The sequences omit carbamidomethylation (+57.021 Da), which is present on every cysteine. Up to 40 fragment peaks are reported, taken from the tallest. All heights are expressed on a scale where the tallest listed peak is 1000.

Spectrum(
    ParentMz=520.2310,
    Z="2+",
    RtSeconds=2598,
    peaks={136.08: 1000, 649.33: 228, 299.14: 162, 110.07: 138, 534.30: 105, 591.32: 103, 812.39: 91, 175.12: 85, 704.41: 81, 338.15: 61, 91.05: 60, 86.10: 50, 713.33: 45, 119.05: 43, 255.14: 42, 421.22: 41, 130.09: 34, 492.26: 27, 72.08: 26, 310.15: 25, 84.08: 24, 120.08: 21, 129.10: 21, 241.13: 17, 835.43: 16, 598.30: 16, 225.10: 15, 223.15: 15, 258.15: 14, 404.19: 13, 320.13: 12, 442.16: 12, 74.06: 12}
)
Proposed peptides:
1. YYDLYM[Oxidation]R, fairly confident, 90%
PTMs: oxidation on M6 | Elemental formula: C48H66N10O14S | Monoisotopic mass: 1038.4481 Da | Precursor mass error: -0.6 ppm | Bond coverage: 3 of 6 | Order not fixed by the main ion series: L4-M6
What each peak is: 136.08: imm. Y | 649.33: y5-CH4SO | 299.14: a2 | 534.30: y4-CH4SO | 812.39: y6-CH4SO | 175.12: y1 | 86.10: imm. L/I | 713.33: y5 | 421.22: y3-CH4SO | 598.30: y4 | 258.15: y2-CH4SO | 442.16: b3

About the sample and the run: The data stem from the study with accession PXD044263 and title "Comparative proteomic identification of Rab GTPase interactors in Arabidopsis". The sample is from Arabidopsis thaliana. Digestion was done with trypsin. Data acquired on Q Exactive.